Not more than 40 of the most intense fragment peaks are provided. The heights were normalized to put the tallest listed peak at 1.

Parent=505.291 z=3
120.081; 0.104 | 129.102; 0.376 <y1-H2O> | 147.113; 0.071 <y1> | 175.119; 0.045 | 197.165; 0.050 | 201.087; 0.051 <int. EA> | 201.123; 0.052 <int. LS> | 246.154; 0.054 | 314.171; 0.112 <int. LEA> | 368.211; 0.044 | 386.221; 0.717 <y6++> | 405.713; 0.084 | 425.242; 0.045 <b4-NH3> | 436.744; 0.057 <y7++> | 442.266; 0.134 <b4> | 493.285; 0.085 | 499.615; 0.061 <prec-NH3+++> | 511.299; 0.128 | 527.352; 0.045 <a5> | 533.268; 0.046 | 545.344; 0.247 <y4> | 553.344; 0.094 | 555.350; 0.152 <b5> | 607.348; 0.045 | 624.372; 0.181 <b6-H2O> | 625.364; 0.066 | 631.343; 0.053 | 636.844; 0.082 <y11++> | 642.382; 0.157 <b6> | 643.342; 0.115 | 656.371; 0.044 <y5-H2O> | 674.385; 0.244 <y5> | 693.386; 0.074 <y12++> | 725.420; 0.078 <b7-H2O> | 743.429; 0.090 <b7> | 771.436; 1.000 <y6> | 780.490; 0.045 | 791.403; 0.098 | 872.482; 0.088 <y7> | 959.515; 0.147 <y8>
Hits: {"KLEALSTPELREK": "99%"}
Theoretical neutral mass: 1512.8512 Da; Backbone bonds with an ion: 9 of 12; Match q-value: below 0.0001; From protein: Carbamoyl phosphate synthase large chain (carB, B2UPH5); Residues the ladder does not order: E3-A4, L10-E12

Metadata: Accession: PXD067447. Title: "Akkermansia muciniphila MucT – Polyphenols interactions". Organism(s): Akkermansia muciniphila ATCC BAA-835. Sample details: strain: MucT (ATCC BAA-835); material: cells; medium: basal medium; treatment: vehicle control; time: 21 h. For digestion, trypsin was used. Instrument: Orbitrap Exploris 480; fragmentation: HCD.